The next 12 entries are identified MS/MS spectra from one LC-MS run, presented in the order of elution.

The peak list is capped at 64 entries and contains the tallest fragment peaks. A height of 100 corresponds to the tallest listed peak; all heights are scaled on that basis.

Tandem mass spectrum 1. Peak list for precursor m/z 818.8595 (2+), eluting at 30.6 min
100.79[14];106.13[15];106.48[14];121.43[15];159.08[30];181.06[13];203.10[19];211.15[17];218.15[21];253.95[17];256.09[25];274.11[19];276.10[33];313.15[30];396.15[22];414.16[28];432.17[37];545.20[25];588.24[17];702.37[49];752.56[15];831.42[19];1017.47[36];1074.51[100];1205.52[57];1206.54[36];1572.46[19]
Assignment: GTDSAMGGEEPSASAAAK (prob. 0.90)
Calculated mass: 1635.7046 Da
Intensity explained: 53%
Protein match: WDR5-like beta-propeller domain-containing protein (AXG93_4031s1510, A0A176WCZ5)
Precursor neutral mass: 1635.704 Da
Annotated peaks:
ion	m/z
y(2)+	218.15
y(8)+	702.37
y(9)+	831.42
y(11)+	1017.47
y(12)+	1074.51
b(2)+	159.08
b(3)+	274.11
b(5)+	432.17
b(3)-H2O+	256.09
b(5)-H2O+	414.16
b(6)-H2O+	545.20

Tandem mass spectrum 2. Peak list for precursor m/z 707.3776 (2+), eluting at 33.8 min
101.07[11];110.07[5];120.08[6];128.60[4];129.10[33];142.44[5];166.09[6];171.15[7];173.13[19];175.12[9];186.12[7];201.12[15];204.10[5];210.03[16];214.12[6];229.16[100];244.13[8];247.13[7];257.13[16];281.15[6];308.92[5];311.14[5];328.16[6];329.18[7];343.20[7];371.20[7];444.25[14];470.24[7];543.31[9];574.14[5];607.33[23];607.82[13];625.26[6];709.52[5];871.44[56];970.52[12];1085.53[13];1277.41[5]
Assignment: TVKDVPSHEFVR (prob. 0.90)
Calculated mass: 1412.7412 Da
Intensity explained: 38%
Precursor neutral mass: 1412.741 Da
Annotated peaks:
ion	m/z
y(1)+	175.12
y(7)+	871.44
y(8)+	970.52
y(9)+	1085.53
y(10)++	607.33
b(2)+	201.12
b(4)+	444.25
b(5)+	543.31
a(2)+	173.13
VKD internal	343.20
imm H	110.07
imm F	120.08

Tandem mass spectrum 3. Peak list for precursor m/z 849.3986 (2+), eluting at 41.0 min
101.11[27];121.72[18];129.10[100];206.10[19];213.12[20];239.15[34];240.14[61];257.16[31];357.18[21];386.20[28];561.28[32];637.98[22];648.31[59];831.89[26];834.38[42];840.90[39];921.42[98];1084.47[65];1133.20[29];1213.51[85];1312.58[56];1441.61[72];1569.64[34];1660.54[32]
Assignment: KQEVEYSWSTGGGGGR (prob. 0.99)
Calculated mass: 1696.7805 Da
Intensity explained: 71%
Protein match: Myb-like domain-containing protein (Mp_1g26740, A0AAF6AUL9)
Precursor neutral mass: 1696.783 Da
Annotated peaks:
ion	m/z
y(7)+	561.28
y(8)+	648.31
y(9)+	834.38
y(10)+	921.42
y(11)+	1084.47
y(12)+	1213.51
y(13)+	1312.58
y(14)+	1441.61
b(2)+	257.16
b(3)+	386.20
b(2)-H2O+	239.15
b(2)-NH3+	240.14
a(1)+	101.11
precursor-NH3++	840.90
QEV internal	357.18

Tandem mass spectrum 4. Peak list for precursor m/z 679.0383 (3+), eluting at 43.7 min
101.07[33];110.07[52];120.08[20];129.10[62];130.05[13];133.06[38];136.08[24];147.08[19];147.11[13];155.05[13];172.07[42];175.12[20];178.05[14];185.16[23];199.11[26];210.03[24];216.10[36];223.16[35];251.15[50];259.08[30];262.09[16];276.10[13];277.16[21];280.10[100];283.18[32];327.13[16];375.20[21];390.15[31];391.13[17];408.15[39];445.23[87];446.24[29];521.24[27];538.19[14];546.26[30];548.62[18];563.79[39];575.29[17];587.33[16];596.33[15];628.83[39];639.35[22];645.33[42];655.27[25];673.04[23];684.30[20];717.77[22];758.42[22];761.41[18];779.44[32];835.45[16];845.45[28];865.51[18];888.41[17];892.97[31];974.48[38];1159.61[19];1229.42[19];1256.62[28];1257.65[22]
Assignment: HLDKATLPGKESIVAEGNR (prob. 0.99)
Calculated mass: 2034.0858 Da
Intensity explained: 32%
Protein match: Uncharacterized protein (Mp_4g05140, A0AAF6B6J3)
Precursor neutral mass: 2034.093 Da
Annotated peaks:
ion	m/z
y(1)+	175.12
y(5)+	546.26
y(6)+	645.33
y(7)+	758.42
y(8)+	845.45
y(9)+	974.48
y(11)+	1159.61
y(12)++	628.83
y(16)++	835.45
y(17)++	892.97
b(2)+	251.15
b(7)+	779.44
b(12)++	639.35
b(11)-NH3++	587.33
a(2)+	223.16
precursor-H2O+++	673.04
PGK internal	283.18
imm H	110.07

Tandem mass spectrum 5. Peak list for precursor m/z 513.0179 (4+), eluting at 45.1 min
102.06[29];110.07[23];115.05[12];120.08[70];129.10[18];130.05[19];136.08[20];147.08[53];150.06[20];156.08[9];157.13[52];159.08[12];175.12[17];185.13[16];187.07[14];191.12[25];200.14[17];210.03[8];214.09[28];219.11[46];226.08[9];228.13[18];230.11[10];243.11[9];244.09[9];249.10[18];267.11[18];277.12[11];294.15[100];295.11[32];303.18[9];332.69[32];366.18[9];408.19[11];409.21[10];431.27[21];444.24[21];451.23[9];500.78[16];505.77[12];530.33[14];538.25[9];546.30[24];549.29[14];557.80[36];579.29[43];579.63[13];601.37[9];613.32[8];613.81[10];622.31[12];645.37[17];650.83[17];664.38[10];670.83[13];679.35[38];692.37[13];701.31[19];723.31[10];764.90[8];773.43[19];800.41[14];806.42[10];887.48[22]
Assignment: ALEHAGLGGENLNQVDKQR (prob. 0.99)
Calculated mass: 2048.0399 Da
Intensity explained: 42%
Protein match: 3-oxoacyl-[acyl-carrier-protein] synthase I, chloroplastic (AXG93_1200s1550, A0A176WKY2)
Precursor neutral mass: 2048.042 Da
Annotated peaks:
ion	m/z
y(1)+	175.12
y(2)+	303.18
y(3)+	431.27
y(4)+	546.30
y(5)+	645.37
y(6)+	773.43
y(7)+	887.48
y(7)++	444.24
y(8)++	500.78
y(9)++	557.80
y(11)++	650.83
y(12)++	679.35
b(2)+	185.13
b(4)+	451.23
b(6)+	579.29
b(7)+	692.37
b(9)+	806.42
y(9)-NH3++	549.29
y(10)-H2O++	613.32
y(10)-NH3++	613.81
y(12)-NH3++	670.83
a(2)+	157.13
a(7)+	664.38
GGE-H2O internal	226.08
GLG internal	228.13
GGE internal	244.09
imm E	102.06
imm H	110.07

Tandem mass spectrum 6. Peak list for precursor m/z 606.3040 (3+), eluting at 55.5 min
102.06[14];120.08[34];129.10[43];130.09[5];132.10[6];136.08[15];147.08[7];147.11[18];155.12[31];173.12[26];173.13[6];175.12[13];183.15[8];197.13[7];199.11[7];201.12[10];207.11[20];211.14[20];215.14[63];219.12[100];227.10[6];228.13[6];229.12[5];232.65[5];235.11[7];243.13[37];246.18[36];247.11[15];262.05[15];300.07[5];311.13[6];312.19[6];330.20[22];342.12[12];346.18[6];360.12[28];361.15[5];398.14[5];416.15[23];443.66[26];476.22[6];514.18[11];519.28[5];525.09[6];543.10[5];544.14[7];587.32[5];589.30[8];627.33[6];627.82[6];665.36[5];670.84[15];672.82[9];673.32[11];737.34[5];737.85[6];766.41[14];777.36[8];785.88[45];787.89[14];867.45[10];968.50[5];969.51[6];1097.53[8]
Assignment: LESFSGVETGYKGTDVK (prob. 0.99)
Calculated mass: 1815.8891 Da
Intensity explained: 36%
Protein match: CRAL-TRIO domain-containing protein (AXG93_2423s1250, A0A176VRQ3)
Precursor neutral mass: 1815.890 Da
Annotated peaks:
ion	m/z
y(1)+	147.11
y(2)+	246.18
y(5)+	519.28
y(8)+	867.45
y(9)+	968.50
y(10)+	1097.53
y(12)++	627.33
y(13)++	670.84
y(15)++	787.89
b(2)+	243.13
y(1)-H2O+	129.10
y(1)-NH3+	130.09
b(15)-H2O++	777.36
a(2)+	215.14
imm E	102.06
imm F	120.08
imm Y	136.08
y(12)++ M+1	627.82
y(9)+ M+1	969.51

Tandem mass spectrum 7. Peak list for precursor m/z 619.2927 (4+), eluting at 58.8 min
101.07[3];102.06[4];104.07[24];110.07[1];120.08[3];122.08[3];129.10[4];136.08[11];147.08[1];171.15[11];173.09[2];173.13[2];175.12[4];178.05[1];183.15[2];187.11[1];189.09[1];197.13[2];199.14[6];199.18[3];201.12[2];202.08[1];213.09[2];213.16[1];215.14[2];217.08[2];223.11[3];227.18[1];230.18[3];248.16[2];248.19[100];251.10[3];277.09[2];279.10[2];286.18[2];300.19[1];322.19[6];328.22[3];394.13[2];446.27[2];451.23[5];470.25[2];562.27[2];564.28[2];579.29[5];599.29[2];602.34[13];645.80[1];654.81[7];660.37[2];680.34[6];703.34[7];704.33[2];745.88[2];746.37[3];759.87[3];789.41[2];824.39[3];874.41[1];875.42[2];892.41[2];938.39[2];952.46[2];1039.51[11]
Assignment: YDDSEKRVVSEPIEM[Oxidation]TQEFR (prob. 0.99)
Calculated mass: 2473.1431 Da
Intensity explained: 26%
Protein match: NADH dehydrogenase [ubiquinone] iron-sulfur protein 3 (NAD9, P34944)
Precursor neutral mass: 2473.142 Da
Annotated peaks:
ion	m/z
y(1)+	175.12
y(2)+	322.19
y(3)+	451.23
y(4)+	579.29
y(5)+	680.34
b(2)+	279.10
b(3)+	394.13
b(11)++	654.81
b(12)++	703.34
b(13)++	759.87
b(14)++	824.39
y(4)-NH3+	562.27
y(7)-CH4SO+	892.41
y(7)-H2O+	938.39
b(11)-H2O++	645.80
a(2)+	251.10
VVS internal	286.18
imm Q	101.07
imm E	102.06
imm F	120.08
imm Y	136.08

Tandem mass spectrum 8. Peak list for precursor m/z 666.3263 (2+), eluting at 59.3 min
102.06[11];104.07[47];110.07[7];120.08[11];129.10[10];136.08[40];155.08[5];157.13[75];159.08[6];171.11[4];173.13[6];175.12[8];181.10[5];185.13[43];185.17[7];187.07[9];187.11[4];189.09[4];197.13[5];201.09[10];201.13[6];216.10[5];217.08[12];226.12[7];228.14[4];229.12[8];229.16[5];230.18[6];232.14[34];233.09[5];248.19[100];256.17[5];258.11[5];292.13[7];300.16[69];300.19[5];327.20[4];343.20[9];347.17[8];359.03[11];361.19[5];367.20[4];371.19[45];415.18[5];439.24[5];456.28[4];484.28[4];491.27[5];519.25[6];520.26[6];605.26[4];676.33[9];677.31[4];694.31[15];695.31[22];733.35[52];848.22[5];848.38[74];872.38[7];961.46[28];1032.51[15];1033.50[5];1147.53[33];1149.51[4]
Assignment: AIDALDGSELDGR (prob. 0.99)
Calculated mass: 1330.6365 Da
Intensity explained: 57%
Protein match: RRM domain-containing protein (AXG93_3102s1600, A0A176W9H5)
Precursor neutral mass: 1330.638 Da
Annotated peaks:
ion	m/z
y(1)+	175.12
y(2)+	232.14
y(3)+	347.17
y(6)+	676.33
y(7)+	733.35
y(8)+	848.38
y(9)+	961.46
y(10)+	1032.51
y(11)+	1147.53
b(2)+	185.13
b(3)+	300.16
b(4)+	371.19
b(5)+	484.28
a(2)+	157.13
a(4)+	343.20
a(5)+	456.28
DA-CO internal	159.08
DA internal	187.07
SE-CO internal	189.09
ID-CO internal	201.13
SE internal	217.08
ID internal	229.12
DALD internal	415.18
imm E	102.06

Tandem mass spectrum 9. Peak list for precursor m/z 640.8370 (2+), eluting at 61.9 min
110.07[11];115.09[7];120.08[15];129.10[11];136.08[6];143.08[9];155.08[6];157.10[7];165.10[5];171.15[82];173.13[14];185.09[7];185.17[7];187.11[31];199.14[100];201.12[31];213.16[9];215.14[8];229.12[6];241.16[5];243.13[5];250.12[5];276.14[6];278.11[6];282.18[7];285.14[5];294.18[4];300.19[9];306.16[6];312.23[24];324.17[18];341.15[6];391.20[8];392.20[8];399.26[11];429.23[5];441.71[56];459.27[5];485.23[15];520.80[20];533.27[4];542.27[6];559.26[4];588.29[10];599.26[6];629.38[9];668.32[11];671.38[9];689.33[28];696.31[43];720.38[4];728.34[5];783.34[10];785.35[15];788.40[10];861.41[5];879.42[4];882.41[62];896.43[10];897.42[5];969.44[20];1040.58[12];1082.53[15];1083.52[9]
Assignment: VVIDAISNYMR (prob. 0.85)
Calculated mass: 1279.6595 Da
Intensity explained: 29%
Precursor neutral mass: 1279.659 Da
Annotated peaks:
ion	m/z
y(2)+	306.16
y(8)+	969.44
y(8)++	485.23
y(9)+	1082.53
b(2)+	199.14
b(3)+	312.23
a(2)+	171.15
imm Y	136.08

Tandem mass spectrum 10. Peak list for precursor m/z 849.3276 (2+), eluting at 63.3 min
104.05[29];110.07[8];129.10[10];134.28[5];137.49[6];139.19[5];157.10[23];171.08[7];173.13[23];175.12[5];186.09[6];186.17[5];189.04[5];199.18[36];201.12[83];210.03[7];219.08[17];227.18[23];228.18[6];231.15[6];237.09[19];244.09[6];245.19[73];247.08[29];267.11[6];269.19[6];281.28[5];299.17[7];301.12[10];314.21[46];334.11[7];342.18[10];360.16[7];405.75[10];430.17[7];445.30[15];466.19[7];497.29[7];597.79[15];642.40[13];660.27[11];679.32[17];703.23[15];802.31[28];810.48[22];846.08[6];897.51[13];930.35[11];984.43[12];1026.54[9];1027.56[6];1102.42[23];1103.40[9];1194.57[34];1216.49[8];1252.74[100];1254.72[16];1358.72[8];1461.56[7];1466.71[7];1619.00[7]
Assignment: HESDSM[Oxidation]VGAGDIMDMS (prob. 0.90)
Calculated mass: 1696.6379 Da
Intensity explained: 18%
Precursor neutral mass: 1696.641 Da
Annotated peaks:
ion	m/z
y(2)+	237.09
b(2)+	267.11
b(6)+	703.23
b(7)+	802.31
b(8)++	430.17
b(9)+	930.35
b(11)+	1102.42
b(14)+	1461.56
y(2)-H2O+	219.08
y(3)-H2O+	334.11
imm M	104.05
imm H	110.07

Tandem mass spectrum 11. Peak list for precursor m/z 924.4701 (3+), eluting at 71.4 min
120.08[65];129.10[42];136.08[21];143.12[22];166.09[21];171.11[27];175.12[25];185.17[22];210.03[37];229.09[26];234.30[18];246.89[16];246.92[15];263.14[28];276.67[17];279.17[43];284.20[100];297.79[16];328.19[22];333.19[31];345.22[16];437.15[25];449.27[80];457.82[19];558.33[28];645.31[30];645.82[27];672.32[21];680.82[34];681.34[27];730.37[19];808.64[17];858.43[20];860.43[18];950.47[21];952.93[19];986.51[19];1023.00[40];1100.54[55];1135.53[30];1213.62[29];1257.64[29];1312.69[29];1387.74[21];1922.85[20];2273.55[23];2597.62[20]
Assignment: NNGSIIKFDDNAAVVINQEGNPKGTR (prob. 0.90)
Calculated mass: 2770.3998 Da
Intensity explained: 35%
Protein match: Large ribosomal subunit protein uL14c (rpl14, P06381)
Precursor neutral mass: 2770.388 Da
Annotated peaks:
ion	m/z
y(1)+	175.12
y(3)+	333.19
y(5)+	558.33
y(8)+	858.43
y(9)+	986.51
y(10)+	1100.54
y(11)+	1213.62
y(12)+	1312.69
y(19)++	1023.00
b(2)+	229.09
b(12)++	645.31
b(13)++	680.82
b(14)++	730.37
b(13)-NH3++	672.32
imm F	120.08

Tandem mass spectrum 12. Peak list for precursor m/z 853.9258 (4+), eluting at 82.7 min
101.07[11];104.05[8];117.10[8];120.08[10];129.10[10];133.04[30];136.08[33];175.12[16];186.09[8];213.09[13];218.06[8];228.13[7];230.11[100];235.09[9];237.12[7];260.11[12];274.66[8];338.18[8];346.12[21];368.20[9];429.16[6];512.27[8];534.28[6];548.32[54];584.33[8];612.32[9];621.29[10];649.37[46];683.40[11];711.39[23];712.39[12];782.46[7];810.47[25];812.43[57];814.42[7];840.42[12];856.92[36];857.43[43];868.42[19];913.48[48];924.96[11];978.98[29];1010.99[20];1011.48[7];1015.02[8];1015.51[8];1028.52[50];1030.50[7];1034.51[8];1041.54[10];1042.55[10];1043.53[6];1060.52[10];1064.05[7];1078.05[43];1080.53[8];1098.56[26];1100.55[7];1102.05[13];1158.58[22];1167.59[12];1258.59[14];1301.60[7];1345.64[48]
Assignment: TPRDELQLNYDPRNPFVVC[Carbamidomethyl]GQTYTPIYR (prob. 0.99)
Calculated mass: 3411.6670 Da
Intensity explained: 74%
Precursor neutral mass: 3411.674 Da
Annotated peaks:
ion	m/z
y(1)+	175.12
y(2)+	338.18
y(4)+	548.32
y(4)++	274.66
y(5)+	649.37
y(6)+	812.43
y(7)+	913.48
y(8)+	1041.54
y(9)+	1098.56
y(10)+	1258.59
b(7)+	840.42
b(9)++	534.28
b(11)+	1345.64
b(14)++	856.92
b(16)++	978.98
b(17)++	1028.52
b(18)++	1078.05
y(8)-H2O++	512.27
y(10)-NH3++	621.29
GQ internal	186.09
DP internal	213.09
C[Carbamidomethyl]G internal	218.06
LN internal	228.13
QT internal	230.11
VC[Carbamidomethyl] internal	260.11
C[Carbamidomethyl]GQ internal	346.12
PRN internal	368.20
PRNPF internal	612.32
PRNPFV internal	711.39
imm Q	101.07
imm F	120.08
imm C(cam)	133.04
imm Y	136.08
b(14)++ M+1	857.43

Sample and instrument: The sample under study is from Marchantia polymorpha. Proteins were cut into peptides with trypsin. Peptides were fragmented with HCD and the spectra were recorded on Q Exactive.